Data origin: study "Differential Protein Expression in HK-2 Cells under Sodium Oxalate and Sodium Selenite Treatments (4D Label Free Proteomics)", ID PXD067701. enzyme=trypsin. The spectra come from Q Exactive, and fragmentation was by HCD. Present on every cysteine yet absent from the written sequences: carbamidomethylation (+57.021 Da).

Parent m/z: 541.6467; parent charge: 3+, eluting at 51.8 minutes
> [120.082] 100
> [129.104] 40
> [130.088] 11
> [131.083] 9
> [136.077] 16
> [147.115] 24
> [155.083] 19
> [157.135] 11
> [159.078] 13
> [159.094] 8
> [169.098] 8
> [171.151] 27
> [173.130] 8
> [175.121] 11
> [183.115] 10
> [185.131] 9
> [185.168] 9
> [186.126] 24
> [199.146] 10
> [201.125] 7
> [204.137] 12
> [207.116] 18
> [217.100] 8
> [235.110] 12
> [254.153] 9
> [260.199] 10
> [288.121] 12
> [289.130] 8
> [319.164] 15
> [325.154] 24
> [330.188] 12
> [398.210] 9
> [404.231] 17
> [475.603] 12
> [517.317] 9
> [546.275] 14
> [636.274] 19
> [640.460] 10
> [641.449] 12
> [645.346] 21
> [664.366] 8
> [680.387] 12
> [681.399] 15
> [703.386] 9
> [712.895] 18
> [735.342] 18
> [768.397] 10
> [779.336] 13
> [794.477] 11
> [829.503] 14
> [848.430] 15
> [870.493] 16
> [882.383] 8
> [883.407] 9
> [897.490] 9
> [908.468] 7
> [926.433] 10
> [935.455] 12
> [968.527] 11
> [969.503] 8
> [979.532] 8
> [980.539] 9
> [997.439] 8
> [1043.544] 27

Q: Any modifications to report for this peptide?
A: No, there is none to report.

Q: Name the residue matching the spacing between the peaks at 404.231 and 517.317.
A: Delta = 113.086; match: leucine or isoleucine (L/I) (residue mass 113.084).

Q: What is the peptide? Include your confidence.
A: VVPGVKPQDWISAAR (prob. 99%)

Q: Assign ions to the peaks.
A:
1043.544,y(9)
171.151,a(2)
645.346,b(12)-NH3++
712.895,y(13)++
404.231,y(4)
475.603,y(13)+++
680.387,b(13)-H2O++
175.121,y(1)
199.146,b(2)
517.317,y(5)
664.366,y(12)++
159.094,imm. W